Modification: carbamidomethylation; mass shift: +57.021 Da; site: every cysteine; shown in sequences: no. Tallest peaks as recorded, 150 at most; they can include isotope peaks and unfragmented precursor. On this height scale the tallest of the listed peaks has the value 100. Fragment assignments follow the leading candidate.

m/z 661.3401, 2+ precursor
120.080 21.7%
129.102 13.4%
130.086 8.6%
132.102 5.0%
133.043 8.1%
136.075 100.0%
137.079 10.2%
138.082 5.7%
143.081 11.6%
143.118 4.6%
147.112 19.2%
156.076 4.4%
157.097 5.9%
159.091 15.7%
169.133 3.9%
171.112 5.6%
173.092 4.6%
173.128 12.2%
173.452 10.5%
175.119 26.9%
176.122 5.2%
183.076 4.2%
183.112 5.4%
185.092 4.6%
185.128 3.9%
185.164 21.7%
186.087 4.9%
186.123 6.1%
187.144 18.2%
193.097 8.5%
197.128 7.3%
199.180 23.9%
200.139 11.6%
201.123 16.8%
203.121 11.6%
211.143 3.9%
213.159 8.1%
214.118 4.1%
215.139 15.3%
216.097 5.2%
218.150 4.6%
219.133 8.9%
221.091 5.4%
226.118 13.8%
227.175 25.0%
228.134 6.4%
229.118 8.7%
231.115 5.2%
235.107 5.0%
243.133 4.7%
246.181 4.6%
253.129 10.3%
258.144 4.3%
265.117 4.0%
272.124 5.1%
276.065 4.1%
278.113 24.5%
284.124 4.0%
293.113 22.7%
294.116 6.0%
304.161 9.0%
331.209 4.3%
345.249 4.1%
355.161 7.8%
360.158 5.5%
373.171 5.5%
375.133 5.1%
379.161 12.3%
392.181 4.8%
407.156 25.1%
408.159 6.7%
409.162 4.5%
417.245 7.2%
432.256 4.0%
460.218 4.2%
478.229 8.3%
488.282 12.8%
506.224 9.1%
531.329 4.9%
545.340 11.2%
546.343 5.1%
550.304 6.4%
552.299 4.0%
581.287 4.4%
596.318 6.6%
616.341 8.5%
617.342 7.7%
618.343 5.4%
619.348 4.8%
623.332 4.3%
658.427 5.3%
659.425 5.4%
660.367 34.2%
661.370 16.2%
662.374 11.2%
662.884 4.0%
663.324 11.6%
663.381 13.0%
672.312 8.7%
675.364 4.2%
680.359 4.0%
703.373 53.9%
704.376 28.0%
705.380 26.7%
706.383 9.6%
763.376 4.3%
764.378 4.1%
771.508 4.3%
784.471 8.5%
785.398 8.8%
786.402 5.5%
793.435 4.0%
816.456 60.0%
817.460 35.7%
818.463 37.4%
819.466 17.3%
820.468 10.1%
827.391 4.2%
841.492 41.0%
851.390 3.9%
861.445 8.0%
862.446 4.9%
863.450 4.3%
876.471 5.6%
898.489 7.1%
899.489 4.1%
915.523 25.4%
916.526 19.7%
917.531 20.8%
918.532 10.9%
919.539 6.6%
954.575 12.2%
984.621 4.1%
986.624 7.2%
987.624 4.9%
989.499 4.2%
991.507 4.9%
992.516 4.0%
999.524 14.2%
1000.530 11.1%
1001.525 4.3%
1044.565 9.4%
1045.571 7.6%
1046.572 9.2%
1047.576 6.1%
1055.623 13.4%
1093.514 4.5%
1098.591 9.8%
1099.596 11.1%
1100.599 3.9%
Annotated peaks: 136.075 -> immonium Y; 137.079 -> immonium Y+i; 175.119 -> y1; 176.122 -> y1+i; 278.113 -> b3; 304.161 -> y2; 379.161 -> a4; 392.181 -> internal-YEV; 407.156 -> b4; 408.159 -> b4+i; 417.245 -> y3; 478.229 -> a5; 488.282 -> y4; 506.224 -> b5; 616.341 -> y5; 703.373 -> y6; 704.376 -> y6+i; 816.456 -> y7; 817.460 -> y7+i; 818.463 -> y7+2i; 819.466 -> y7+3i; 915.523 -> y8; 916.526 -> y8+i; 917.531 -> y8+2i; 918.532 -> y8+3i; 1044.565 -> y9; 1045.571 -> y9+i; 1046.572 -> y9+2i; 1047.576 -> y9+3i
Potential peptides:
1. GGYEVLSQALER - 0.99
Elemental formula: C57H92N16O20
Calculated mass: 1320.6674 Da
Bond coverage: 9 of 11
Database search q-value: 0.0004
Source protein: 7-carboxy-7-deazaguanine synthase (queE, P64555)
Protein positions: 143-154

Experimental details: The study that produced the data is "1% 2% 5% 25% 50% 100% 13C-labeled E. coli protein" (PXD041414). This sample is of Escherichia coli origin. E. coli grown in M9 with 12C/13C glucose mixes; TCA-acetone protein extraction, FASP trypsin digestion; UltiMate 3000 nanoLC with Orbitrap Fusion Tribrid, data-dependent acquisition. Conditions of this sample: material: cells; medium: M9 minimal medium with glucose; extract: TCA-acetone protein extract, FASP tryptic digest; treatment: 13C-glucose labelling; dose: 5% 13C atom abundance. The protein sample was treated with trypsin for digestion. Acquired on Orbitrap Fusion with HCD.